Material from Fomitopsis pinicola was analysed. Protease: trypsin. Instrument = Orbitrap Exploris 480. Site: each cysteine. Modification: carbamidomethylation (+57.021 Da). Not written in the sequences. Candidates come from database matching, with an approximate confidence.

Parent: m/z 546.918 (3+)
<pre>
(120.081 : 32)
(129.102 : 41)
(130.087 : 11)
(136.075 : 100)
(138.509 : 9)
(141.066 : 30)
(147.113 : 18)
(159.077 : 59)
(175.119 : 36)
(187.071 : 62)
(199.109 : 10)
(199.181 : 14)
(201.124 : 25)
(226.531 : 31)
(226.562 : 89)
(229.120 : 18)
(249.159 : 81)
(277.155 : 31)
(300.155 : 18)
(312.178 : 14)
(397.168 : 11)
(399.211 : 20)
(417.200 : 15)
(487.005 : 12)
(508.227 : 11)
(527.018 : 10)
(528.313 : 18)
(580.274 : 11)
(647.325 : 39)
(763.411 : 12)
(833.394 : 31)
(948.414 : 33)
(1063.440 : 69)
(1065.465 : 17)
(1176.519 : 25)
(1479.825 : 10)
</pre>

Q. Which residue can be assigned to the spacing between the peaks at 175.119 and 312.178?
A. The separation is 137.059, consistent with histidine (H) at residue mass 137.059.

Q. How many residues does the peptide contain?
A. A total of 14 residues.

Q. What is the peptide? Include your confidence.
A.
* GELYLDDGETFSHR (99%)

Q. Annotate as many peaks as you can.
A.
| m/z | ion |
|---|---|
| 120.081 | immonium F |
| 136.075 | immonium Y |
| 159.077 | a2 |
| 175.119 | y1 |
| 187.071 | b2 |
| 201.124 | internal LD-28 |
| 229.120 | internal LD |
| 249.159 | internal LY-28 |
| 277.155 | internal LY |
| 300.155 | b3 |
| 312.178 | y2 |
| 399.211 | y3 |
| 417.200 | y7^2 |
| 647.325 | y5 |
| 833.394 | y7 |
| 948.414 | y8 |
| 1063.440 | y9 |
| 1176.519 | y10 |

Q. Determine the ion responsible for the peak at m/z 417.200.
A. For m/z 417.200, the assignment is y7^2: the last 7 residues (GETFSHR), charge 2+.

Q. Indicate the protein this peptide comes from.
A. Glucosidase II subunit alpha (DAEQUDRAFT_723159, A0A165SSW5, Daedalea quercina), residues 832 to 845 (other genes whose proteins hold it: 1).

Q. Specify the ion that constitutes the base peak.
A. m/z 136.075 = immonium Y; the immonium ion of tyrosine.

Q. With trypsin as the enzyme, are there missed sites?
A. Missed sites: 0.